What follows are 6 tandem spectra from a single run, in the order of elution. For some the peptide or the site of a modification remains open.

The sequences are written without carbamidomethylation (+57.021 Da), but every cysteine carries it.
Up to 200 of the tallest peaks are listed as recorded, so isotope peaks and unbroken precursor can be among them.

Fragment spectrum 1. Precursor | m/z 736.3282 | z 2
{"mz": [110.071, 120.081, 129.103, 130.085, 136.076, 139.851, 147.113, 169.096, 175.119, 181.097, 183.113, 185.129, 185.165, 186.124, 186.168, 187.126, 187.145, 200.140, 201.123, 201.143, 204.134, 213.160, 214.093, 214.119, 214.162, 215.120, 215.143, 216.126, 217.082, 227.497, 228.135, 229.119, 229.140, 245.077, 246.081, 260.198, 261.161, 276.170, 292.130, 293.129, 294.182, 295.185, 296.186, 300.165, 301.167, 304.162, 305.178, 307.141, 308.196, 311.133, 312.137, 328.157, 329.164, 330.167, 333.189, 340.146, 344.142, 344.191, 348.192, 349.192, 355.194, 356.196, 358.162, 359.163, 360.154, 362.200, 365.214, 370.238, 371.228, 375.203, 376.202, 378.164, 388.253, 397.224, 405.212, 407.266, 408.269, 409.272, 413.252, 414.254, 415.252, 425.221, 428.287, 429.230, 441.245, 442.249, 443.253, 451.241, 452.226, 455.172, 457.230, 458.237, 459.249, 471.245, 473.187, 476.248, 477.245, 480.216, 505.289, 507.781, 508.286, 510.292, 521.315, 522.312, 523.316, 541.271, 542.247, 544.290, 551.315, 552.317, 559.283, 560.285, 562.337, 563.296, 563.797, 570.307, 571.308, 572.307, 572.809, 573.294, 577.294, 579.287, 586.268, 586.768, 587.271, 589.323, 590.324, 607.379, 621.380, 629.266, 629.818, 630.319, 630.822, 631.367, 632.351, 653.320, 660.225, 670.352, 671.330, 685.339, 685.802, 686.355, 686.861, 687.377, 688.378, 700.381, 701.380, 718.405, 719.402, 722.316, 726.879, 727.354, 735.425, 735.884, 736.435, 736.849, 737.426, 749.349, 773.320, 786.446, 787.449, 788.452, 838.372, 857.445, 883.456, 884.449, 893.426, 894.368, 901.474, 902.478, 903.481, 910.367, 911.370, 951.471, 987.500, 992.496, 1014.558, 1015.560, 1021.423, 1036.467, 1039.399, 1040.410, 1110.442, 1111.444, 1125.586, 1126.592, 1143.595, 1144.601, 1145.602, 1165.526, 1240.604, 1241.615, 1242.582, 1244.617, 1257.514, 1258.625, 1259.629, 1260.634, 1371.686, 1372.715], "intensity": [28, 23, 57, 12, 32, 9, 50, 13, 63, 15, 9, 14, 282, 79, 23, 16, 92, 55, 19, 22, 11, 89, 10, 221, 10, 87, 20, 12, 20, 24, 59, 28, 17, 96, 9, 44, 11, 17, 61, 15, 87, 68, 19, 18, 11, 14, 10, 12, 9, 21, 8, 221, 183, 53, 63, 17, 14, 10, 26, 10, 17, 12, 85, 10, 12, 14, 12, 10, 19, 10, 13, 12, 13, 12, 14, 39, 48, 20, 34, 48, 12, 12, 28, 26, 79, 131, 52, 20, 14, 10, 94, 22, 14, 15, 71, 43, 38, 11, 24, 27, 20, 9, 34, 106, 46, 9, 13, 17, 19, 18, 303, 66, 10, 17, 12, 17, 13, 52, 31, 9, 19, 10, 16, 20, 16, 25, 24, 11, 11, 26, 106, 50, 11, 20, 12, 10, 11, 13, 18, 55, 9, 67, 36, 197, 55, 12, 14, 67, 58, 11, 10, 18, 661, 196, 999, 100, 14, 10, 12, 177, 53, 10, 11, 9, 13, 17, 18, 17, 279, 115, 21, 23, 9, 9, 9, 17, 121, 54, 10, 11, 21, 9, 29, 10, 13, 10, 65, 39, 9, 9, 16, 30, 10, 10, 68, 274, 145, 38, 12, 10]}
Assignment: no reliable match

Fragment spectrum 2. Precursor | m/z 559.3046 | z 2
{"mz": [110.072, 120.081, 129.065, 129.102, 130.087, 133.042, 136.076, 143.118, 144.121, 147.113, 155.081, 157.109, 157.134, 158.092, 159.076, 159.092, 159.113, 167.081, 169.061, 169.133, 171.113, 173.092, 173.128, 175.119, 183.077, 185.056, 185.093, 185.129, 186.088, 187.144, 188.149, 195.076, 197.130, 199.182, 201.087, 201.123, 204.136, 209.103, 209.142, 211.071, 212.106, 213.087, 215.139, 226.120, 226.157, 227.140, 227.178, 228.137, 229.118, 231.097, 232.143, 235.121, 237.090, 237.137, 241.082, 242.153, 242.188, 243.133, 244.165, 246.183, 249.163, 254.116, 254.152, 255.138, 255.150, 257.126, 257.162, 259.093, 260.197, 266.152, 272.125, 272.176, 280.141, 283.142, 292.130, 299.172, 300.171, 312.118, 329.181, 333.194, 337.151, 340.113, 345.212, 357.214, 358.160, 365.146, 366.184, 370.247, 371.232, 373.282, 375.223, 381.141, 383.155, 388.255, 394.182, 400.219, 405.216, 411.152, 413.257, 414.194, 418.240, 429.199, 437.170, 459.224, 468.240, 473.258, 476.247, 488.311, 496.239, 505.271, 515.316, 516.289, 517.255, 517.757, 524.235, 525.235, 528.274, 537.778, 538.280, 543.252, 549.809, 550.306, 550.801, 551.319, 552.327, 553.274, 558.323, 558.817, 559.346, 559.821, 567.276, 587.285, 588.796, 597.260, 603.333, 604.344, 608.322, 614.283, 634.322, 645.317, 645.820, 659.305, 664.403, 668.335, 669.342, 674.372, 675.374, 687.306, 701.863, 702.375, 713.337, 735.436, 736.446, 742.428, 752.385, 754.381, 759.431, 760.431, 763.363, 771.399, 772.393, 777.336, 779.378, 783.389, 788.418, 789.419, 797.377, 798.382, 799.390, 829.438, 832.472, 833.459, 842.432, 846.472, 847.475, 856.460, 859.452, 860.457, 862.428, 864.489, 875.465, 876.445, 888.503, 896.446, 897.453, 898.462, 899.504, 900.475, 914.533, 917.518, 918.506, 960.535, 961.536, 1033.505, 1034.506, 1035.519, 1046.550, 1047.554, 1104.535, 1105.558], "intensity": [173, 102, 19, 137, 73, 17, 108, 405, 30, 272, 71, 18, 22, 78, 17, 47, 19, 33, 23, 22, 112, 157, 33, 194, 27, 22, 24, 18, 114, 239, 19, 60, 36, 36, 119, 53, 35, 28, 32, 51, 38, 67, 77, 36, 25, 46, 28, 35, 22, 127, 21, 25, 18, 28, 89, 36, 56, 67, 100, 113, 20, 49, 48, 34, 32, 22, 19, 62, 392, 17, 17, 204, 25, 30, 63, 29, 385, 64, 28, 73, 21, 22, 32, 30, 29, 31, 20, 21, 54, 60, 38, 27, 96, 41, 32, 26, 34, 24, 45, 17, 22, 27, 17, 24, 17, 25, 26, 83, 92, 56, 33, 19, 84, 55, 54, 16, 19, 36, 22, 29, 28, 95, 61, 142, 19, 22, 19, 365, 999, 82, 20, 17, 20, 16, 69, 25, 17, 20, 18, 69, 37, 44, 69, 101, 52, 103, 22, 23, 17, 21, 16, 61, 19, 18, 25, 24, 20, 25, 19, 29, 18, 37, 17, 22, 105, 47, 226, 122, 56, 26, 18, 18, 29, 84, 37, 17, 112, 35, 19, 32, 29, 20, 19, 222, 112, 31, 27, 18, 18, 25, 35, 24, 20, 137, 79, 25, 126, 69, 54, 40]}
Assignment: AEAE[-18.0106]ALYQIK - about even, 40% or AE[-18.0106]AEALYQIK - less likely, 30%
Too few site-determining ions to place the modification firmly.
Fragment assignments (top candidate):
  147.113 y1 +K
  260.197 y2 +I
  388.255 y3 +Q
  551.319 y4 +Y
  664.403 y5 +L
  735.436 y6 +A
  846.472 y7 +E[-18.0106]
  1046.550 y9 +EA
  201.087 b2 +AE
  272.125 b3 +A
  383.155 b4 +E[-18.0106]
  567.276 b6 +AL
  129.102 y1-H2O
  130.087 y1-NH3
  242.188 y2-H2O
  370.247 y3-H2O
  371.232 y3-NH3
  829.438 y7-NH3
  899.504 y8-H2O
  900.475 y8-NH3
  183.077 b2-H2O
  254.116 b3-H2O
  365.146 b4-H2O
  173.092 a2
  312.118 int(EAE[-18.0106])
  405.216 int(LYQ)
  459.224 int(E[-18.0106]ALY)
  476.247 int(ALYQ)
  136.076 imm(Y)
  552.327 y4 13C
  736.446 y6 13C
  847.475 y7 13C
  1047.554 y9 13C

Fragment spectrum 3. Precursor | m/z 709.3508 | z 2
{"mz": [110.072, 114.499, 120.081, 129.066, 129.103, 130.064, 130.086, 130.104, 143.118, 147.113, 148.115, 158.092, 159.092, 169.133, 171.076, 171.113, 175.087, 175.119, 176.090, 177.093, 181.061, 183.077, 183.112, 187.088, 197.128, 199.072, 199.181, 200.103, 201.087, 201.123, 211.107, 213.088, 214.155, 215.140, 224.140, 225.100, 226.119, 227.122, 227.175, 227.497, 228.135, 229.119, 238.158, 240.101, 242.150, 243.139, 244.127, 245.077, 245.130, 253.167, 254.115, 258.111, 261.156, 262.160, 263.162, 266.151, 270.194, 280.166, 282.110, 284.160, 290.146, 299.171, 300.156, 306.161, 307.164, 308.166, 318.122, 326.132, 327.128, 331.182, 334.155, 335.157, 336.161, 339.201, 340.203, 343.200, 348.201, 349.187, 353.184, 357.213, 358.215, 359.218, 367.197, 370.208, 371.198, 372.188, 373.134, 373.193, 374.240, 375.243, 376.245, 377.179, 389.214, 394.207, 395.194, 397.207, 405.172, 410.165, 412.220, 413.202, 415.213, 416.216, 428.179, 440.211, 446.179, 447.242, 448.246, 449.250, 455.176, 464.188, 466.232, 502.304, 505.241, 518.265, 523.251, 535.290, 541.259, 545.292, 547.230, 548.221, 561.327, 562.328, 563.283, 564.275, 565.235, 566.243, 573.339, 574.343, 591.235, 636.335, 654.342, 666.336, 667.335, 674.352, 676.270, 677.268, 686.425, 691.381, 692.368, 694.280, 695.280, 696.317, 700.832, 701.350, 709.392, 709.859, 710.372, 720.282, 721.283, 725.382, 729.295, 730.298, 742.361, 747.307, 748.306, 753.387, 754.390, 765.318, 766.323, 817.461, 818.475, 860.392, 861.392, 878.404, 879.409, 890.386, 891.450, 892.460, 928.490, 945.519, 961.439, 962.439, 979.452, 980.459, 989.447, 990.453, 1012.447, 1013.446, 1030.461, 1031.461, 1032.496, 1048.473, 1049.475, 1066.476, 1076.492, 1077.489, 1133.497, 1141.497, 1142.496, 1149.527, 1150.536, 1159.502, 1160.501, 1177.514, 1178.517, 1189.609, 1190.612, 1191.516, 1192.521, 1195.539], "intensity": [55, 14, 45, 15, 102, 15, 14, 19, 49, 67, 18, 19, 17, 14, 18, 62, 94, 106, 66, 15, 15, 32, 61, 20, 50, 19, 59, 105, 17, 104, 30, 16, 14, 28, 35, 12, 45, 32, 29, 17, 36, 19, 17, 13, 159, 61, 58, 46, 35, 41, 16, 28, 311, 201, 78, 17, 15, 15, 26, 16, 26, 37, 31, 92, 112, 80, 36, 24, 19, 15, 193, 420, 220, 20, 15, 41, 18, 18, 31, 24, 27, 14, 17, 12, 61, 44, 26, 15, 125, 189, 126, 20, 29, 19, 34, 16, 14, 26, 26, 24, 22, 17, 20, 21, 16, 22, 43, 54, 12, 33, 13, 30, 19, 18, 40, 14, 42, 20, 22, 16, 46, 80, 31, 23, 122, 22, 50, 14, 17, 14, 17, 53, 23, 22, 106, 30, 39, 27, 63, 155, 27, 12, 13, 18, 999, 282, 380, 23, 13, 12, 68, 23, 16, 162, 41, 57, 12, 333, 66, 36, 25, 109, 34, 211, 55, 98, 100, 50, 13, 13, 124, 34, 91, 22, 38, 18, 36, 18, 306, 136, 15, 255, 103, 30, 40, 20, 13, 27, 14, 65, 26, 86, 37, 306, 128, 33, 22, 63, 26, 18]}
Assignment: EVDEQMLAIQNK - highly likely, 90%
Modified residues: none
Fragment assignments:
  147.113 y1 +K
  261.156 y2 +N
  389.214 y3 +Q
  502.304 y4 +I
  573.339 y5 +A
  686.425 y6 +L
  817.461 y7 +M
  945.519 y8 +Q
  1189.609 y10 +DE
  229.119 b2 +EV
  129.103 y1-H2O
  130.086 y1-NH3
  244.127 y2-NH3
  372.188 y3-NH3
  928.490 y8-NH3
  211.107 b2-H2O
  326.132 b3-H2O
  455.176 b4-H2O
  201.123 a2
  700.832 precursor-NH3²⁺
  130.104 y1-H2O 13C
  148.115 y1 13C
  373.193 y3-NH3 13C
  574.343 y5 13C
  1190.612 y10 13C

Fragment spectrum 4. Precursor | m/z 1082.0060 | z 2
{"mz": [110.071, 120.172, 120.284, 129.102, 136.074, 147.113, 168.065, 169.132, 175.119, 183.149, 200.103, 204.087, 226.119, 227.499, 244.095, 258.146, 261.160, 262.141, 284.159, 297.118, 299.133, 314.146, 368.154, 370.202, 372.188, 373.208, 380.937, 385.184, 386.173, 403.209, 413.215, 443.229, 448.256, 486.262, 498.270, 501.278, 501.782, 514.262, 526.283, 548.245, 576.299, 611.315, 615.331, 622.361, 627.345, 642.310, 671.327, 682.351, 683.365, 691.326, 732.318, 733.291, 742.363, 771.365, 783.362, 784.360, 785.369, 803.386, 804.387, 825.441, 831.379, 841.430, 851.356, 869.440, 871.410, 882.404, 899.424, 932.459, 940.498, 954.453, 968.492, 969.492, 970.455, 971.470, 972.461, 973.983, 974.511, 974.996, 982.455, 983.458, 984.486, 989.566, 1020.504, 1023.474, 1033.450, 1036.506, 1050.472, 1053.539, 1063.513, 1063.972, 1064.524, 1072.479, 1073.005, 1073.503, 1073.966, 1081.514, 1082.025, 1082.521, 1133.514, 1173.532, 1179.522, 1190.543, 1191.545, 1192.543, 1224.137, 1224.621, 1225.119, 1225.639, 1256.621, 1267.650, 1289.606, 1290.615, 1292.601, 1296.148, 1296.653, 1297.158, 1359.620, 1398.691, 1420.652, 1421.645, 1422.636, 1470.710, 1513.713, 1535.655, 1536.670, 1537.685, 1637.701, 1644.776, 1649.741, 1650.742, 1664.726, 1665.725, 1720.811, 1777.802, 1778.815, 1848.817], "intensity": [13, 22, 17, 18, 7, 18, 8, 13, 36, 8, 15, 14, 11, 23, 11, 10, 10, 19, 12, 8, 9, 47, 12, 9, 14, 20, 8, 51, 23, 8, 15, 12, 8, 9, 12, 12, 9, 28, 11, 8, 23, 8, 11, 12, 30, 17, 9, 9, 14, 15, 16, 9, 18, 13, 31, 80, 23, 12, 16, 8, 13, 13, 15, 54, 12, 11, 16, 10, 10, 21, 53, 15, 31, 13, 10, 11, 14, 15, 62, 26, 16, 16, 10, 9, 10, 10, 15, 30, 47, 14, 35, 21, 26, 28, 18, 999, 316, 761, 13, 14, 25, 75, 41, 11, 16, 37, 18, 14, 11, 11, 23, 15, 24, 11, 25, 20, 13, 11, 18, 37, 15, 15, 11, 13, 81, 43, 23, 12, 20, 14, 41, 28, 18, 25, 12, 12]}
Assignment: KNEAAIN[+0.9840]EIMEDLDTNVDK - almost certain, 99%
Modified residues: deamidation on N7; Source protein: Protein S100-A9 (S100A9, P28783)
Fragment assignments:
  147.113 y1 +K
  262.141 y2 +D
  576.299 y5 +TNV
  691.326 y6 +D
  1179.522 y10
  1292.601 y11 +I
  1421.645 y12 +E
  1536.670 y13 +N[+0.9840]
  1649.741 y14 +I
  1720.811 y15 +A
  372.188 b3 +KNE
  443.229 b4 +A
  514.262 b5 +A
  627.345 b6 +I
  742.363 b7 +N[+0.9840]
  871.410 b8 +E
  984.486 b9 +I
  1359.620 b12 +MED
  129.102 y1-H2O
  226.119 b2-NH3
  1073.005 precursor-H2O²⁺
  1073.503 precursor-H2O²⁺ 13C
  1537.685 y13 13C
  1650.742 y14 13C
Probable second peptide in the scan: NAQAIEDMVGYAQETQHEK, 2+, precursor 1081.49. Ions: b3 314.146, b4 385.184, y3 413.215, b5 498.270, y6 771.365, y7 899.424, y8 970.455, y9 1133.514, y10 1190.543, y11 1289.606, y12 1420.652, y14 1664.726, y15 1777.802

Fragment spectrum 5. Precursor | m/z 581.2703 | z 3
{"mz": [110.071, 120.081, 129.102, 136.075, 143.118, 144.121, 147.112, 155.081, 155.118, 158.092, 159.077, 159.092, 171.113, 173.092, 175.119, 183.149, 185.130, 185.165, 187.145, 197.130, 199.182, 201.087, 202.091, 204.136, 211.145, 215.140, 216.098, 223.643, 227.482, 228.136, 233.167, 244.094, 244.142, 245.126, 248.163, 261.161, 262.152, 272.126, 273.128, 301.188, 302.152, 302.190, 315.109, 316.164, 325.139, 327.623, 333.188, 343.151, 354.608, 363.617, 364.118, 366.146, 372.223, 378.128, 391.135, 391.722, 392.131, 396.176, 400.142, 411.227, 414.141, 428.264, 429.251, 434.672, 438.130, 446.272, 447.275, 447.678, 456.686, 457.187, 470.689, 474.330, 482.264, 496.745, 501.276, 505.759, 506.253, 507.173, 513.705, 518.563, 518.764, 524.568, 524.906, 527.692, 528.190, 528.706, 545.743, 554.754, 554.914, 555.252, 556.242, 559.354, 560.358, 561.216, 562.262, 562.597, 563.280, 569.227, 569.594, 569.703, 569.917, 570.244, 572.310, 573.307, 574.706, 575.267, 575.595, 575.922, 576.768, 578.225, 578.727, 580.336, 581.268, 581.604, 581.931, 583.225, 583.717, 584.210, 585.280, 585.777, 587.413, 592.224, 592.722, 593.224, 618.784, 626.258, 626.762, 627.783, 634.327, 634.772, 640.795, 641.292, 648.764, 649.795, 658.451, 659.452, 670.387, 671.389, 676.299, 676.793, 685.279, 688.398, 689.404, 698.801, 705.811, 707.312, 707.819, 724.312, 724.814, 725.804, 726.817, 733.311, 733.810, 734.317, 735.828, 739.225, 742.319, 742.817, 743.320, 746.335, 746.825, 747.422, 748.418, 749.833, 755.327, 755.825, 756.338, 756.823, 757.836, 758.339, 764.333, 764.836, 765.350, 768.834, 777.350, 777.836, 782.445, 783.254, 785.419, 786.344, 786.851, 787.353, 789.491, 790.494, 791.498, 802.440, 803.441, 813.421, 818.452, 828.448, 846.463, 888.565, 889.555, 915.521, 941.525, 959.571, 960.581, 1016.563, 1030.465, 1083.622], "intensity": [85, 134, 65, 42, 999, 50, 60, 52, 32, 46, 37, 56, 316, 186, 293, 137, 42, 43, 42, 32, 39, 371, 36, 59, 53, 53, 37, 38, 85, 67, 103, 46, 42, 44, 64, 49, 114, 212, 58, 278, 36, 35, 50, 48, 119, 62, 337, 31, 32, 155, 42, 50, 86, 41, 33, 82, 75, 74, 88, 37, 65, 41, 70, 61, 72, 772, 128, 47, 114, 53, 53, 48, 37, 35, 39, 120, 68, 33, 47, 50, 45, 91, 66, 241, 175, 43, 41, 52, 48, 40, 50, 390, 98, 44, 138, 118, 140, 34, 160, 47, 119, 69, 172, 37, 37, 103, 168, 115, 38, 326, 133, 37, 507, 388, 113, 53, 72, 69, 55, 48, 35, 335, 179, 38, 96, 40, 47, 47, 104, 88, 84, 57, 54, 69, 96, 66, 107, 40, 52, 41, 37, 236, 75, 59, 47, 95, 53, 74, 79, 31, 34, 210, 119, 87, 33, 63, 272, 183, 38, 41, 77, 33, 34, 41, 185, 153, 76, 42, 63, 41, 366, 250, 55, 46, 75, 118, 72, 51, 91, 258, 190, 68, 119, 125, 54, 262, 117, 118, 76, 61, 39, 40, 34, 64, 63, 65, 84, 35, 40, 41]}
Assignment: GLGTDEDTLNEILASR and a calcium ion in place of two protons (+37.947 Da), position not fixed by the fragments - highly likely, 90%
Fragment assignments:
  175.119 y1 +R
  262.152 y2 +S
  333.188 y3 +A
  446.272 y4 +L
  223.643 y4²⁺
  559.354 y5 +I
  688.398 y6 +E
  802.440 y7 +N
  915.521 y8 +L
  1016.563 y9 +T
  585.280 y10²⁺ +D[+37.9469]
  649.795 y11²⁺ +E
  707.312 y12²⁺ +D
  757.836 y13²⁺ +T
  786.344 y14²⁺ +G
  524.568 y14³⁺
  562.262 y15³⁺ +L
  171.113 b2 +GL
  228.136 b3 +G
  158.092 y1-NH3
  244.142 y2-H2O
  245.126 y2-NH3
  316.164 y3-NH3
  428.264 y4-H2O
  429.251 y4-NH3
  670.387 y6-H2O
  785.419 y7-NH3
  576.768 y10-NH3²⁺
  640.795 y11-H2O²⁺
  698.801 y12-NH3²⁺
  777.350 y14-H2O²⁺
  777.836 y14-NH3²⁺
  143.118 a2
  575.267 precursor-H2O³⁺
  575.595 precursor-NH3³⁺
  581.268 precursor³⁺
  144.121 a2 13C
  447.275 y4 13C
  524.906 y14³⁺ 13C
  560.358 y5 13C
  562.597 y15³⁺ 13C
  581.604 precursor³⁺ 13C
  585.777 y10²⁺ 13C
  641.292 y11-H2O²⁺ 13C
  671.389 y6-H2O 13C
  689.404 y6 13C
  707.819 y12²⁺ 13C
  758.339 y13²⁺ 13C
  786.851 y14²⁺ 13C
  787.353 y14²⁺ 13C2
  803.441 y7 13C

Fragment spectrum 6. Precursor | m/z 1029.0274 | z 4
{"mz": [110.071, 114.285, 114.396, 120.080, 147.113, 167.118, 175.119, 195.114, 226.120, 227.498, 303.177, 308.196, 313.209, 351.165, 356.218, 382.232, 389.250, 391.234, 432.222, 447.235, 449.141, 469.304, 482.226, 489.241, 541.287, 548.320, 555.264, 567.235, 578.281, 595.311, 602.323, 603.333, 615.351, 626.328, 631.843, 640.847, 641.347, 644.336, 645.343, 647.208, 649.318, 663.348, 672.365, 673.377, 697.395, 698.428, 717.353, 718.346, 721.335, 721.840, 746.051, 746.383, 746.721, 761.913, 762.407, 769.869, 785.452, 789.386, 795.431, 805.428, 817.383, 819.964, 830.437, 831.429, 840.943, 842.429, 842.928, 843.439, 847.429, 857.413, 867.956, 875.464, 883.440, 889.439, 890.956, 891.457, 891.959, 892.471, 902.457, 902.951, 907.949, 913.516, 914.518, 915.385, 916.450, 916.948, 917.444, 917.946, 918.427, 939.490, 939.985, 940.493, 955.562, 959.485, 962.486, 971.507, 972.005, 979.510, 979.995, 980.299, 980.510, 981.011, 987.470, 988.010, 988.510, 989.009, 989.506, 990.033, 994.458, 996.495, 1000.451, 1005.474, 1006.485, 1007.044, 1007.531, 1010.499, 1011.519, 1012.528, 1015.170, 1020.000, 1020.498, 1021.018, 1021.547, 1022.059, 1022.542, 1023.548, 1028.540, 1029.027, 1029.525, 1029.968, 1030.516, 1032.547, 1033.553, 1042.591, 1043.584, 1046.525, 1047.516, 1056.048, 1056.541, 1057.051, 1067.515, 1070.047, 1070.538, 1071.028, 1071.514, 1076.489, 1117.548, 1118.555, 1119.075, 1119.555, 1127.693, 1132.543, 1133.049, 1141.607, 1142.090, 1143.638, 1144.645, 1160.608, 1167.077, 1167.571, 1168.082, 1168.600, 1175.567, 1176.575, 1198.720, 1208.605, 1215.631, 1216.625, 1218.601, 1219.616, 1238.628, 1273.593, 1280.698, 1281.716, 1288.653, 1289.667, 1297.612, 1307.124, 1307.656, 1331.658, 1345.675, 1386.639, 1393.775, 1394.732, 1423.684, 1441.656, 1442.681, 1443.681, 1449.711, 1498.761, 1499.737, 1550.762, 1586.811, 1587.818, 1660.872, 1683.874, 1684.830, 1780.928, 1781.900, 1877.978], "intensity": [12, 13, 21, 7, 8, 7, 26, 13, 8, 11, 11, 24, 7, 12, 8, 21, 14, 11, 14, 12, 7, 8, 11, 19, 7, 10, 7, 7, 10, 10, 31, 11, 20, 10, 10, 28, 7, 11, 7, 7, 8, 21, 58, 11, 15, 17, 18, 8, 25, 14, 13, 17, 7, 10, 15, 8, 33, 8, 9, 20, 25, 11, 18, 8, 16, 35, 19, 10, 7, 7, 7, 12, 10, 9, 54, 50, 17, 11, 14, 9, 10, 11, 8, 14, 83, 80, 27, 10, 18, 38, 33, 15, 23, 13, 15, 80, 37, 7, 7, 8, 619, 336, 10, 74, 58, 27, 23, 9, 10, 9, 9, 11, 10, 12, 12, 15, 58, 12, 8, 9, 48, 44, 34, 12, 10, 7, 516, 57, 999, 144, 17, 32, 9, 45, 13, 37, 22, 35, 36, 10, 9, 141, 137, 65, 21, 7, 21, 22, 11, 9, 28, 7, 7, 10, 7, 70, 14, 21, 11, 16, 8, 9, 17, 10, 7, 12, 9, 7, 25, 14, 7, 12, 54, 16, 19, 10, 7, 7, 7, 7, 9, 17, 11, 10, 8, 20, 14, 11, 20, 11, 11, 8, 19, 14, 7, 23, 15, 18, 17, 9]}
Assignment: RRS[+79.9663]PPVQEAGPGEPPPVPPLPPPPPSALTASELDLGEQR - less likely, 30%
Fragment assignments:
  175.119 y1 +R
  303.177 y2 +Q
  432.222 y3 +E
  489.241 y4 +G
  602.323 y5 +L
  717.353 y6 +D
  830.437 y7 +L
  959.485 y8 +E
  1046.525 y9 +S
  1117.548 y10 +A
  1218.601 y11 +T
  1331.658 y12 +L
  1586.811 y15 +PSA
  1683.874 y16 +P
  842.429 y16²⁺
  1780.928 y17 +P
  890.956 y17²⁺
  1877.978 y18 +P
  939.490 y18²⁺
  988.010 y19²⁺ +P
  1141.607 y22²⁺ +PPL
  313.209 b2 +RR
  1441.656 b13
  721.335 b13²⁺
  769.869 b14²⁺ +P
  578.281 b16³⁺ +PP
  916.450 b17²⁺ +V
  1070.047 b20²⁺ +PPL
  1118.555 b21²⁺ +P
  746.051 b21³⁺
  1167.077 b22²⁺ +P
  1215.631 b23²⁺ +P
  875.464 b25³⁺ +PP
  1498.761 b29²⁺
  979.510 y19-NH3²⁺
  382.232 b3-H3PO4
  883.440 b7-H2O
  907.949 b17-NH3²⁺
  1029.027 precursor⁴⁺
  226.120 int(AGP)
  308.196 int(PPL)
  391.234 int(PPPV)
  721.840 b13²⁺ 13C
  746.383 b21³⁺ 13C
  746.721 b21³⁺ 13C2
  842.928 y16²⁺ 13C
  891.457 y17²⁺ 13C
  891.959 y17²⁺ 13C2
  916.948 b17²⁺ 13C
  917.444 b17²⁺ 13C2
  917.946 b17²⁺ 13C3
  939.985 y18²⁺ 13C
  940.493 y18²⁺ 13C2
  988.510 y19²⁺ 13C
  989.009 y19²⁺ 13C2
  989.506 y19²⁺ 13C3
  1167.571 b22²⁺ 13C
  1168.082 b22²⁺ 13C2
  1587.818 y15 13C

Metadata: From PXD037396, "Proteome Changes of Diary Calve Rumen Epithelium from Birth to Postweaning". The sample under study is from Bos taurus. Recorded for this sample: strain: Holstein; material: rumen epithelium. Enzyme used for proteolysis: trypsin. Data were collected with HCD fragmentation on Q Exactive HF.